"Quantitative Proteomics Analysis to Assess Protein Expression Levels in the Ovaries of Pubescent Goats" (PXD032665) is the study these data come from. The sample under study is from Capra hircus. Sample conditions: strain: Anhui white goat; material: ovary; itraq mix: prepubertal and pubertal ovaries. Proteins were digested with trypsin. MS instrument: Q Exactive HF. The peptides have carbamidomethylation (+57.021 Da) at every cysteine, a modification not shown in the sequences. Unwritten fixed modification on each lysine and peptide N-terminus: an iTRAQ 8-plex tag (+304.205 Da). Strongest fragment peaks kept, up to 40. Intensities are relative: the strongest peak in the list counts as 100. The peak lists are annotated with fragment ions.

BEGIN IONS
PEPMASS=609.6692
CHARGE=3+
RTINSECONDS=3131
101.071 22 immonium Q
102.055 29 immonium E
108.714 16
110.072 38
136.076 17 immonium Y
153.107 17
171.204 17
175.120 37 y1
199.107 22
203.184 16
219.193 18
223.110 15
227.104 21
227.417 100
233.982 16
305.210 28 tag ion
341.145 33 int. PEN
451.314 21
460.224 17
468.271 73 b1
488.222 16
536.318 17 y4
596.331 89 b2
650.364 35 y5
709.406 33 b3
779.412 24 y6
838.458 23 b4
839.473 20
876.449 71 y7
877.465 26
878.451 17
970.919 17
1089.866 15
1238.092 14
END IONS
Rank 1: YQLEIPENFITR
How sure: 99%
Could also be: none
PTMs: only the fixed ones
Monoisotopic mass: 1825.9881 Da
Mass error: -1.3 ppm
Matched intensity: 54%
Cleavages seen: 9 of 11
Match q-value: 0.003
Organism: Capra hircus
Precursor neutral mass: 1825.986 Da